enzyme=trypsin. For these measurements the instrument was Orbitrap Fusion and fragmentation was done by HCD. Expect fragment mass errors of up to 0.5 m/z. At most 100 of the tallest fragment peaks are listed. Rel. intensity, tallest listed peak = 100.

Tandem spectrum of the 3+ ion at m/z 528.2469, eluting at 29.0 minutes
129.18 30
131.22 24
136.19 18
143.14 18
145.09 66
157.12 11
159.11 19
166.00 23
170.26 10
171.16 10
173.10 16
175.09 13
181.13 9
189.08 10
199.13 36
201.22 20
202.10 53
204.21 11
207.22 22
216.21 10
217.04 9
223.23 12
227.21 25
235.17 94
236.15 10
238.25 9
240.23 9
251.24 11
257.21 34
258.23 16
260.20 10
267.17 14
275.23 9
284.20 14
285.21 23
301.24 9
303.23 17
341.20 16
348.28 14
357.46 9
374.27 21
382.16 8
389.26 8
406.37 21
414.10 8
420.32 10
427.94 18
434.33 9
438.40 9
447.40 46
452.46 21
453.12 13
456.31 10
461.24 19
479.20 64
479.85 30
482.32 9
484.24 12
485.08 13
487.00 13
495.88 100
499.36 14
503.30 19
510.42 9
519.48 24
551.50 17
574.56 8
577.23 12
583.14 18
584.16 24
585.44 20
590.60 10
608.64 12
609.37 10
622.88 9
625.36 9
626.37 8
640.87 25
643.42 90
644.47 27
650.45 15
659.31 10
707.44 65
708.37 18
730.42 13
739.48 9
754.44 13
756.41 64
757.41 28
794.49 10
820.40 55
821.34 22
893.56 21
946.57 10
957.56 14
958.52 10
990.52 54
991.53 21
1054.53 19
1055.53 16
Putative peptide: SGGTPEPHLGM[+15.9949]EQAR - almost certain, 99%
Modifications: oxidation on M11 | Molecular formula: C64H103N21O24S | Theoretical neutral mass: 1581.7206 Da | Backbone bonds with an ion: 11 of 14 | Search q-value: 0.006 | Order not fixed by the main ion series: S1-G2, P5-E6, Q13-A14
Fragment assignments: 145.09 b2, 175.09 y1, 202.10 b3, 303.23 b4, 374.27 y3, 382.16 b8^2 or b5-H2O, 479.20 y8^2, 503.30 y4, 640.87 y11^2, 650.45 y5, 707.44 y6, 708.37 y6+i, 820.40 y7, 821.34 y7+i, 957.56 y8, 958.52 y8+i, 1054.53 y9